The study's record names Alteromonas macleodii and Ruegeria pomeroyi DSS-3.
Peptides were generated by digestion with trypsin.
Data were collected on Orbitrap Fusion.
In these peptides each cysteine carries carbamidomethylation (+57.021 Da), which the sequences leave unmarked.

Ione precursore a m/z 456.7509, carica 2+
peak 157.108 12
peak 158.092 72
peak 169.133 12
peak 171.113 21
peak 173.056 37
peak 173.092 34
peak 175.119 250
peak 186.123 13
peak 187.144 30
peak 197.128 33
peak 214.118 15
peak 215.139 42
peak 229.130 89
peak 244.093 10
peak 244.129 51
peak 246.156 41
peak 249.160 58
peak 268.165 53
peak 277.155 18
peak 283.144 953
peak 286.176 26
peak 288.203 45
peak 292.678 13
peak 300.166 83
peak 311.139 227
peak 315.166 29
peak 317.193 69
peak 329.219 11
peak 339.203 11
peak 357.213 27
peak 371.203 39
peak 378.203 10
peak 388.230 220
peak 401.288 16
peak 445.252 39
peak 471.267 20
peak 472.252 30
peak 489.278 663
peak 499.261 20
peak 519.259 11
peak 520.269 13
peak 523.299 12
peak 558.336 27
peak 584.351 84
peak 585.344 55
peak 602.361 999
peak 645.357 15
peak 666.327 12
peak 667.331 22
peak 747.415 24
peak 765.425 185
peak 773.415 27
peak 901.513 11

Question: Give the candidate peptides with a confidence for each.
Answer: FYLTAAAR (high)

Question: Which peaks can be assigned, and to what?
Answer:
  157.108 y1-H2O+
  158.092 y1-NH3+
  173.092 int(TA)
  175.119 y1+
  187.144 int(LT-CO)
  197.128 int(LT-H2O)
  214.118 int(AAA)
  215.139 int(LT)
  229.130 y2-NH3+
  244.129 int(TAA)
  246.156 y2+
  249.160 int(YL-CO)
  268.165 int(LTA-H2O)
  277.155 int(YL)
  283.144 a2+
  286.176 int(LTA)
  292.678 y6-H2O++
  300.166 y3-NH3+
  311.139 b2+
  315.166 int(TAAA)
  317.193 y3+
  357.213 int(LTAA)
  371.203 y4-NH3+
  378.203 int(YLT)
  388.230 y4+
  471.267 y5-H2O+
  472.252 y5-NH3+
  489.278 y5+
  584.351 y6-H2O+
  602.361 y6+
  747.415 y7-H2O+
  765.425 y7+

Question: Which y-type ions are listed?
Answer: y1, y2, y3, y4, y5, y6 and y7.

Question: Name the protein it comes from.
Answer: Rubrerythrin diiron-binding domain-containing protein (SPO3842, Q5LLS9, Ruegeria pomeroyi), residues 119 to 126.